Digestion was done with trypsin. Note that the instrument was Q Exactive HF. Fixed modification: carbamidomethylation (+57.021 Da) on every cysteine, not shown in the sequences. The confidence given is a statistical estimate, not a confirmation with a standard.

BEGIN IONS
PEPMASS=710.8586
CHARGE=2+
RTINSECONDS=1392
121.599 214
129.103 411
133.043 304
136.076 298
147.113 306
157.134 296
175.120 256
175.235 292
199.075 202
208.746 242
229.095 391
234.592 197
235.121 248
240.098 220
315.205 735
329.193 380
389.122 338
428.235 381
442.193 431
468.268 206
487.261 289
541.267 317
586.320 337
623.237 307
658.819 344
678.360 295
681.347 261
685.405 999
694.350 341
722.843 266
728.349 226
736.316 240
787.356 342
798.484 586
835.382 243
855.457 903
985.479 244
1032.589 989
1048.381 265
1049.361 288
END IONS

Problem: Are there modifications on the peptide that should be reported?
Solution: None to report.

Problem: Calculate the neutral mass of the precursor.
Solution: Evaluating 2 × (m/z − 1.00728) gives 1419.703 Da.

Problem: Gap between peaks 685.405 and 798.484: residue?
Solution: Observed difference: 113.079. Matching residue: leucine or isoleucine (L/I). Residue mass: 113.084.

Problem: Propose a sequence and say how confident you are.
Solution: NNCPHIVVGTPGR
Chance of being right: 0.99

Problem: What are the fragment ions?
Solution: {"Imm-C(cam)": 133.043, "y1": 175.120, "b2": 229.095, "y3": 329.193, "b3": 389.122, "y9++": 468.268, "y5": 487.261, "y6": 586.320, "b5": 623.237, "y7": 685.405, "b6": 736.316, "y8": 798.484, "b7": 835.382, "y10": 1032.589}

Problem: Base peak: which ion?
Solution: The ion observed at m/z 685.405 is y7. It represents the last 7 residues (VVGTPGR), charge 1+.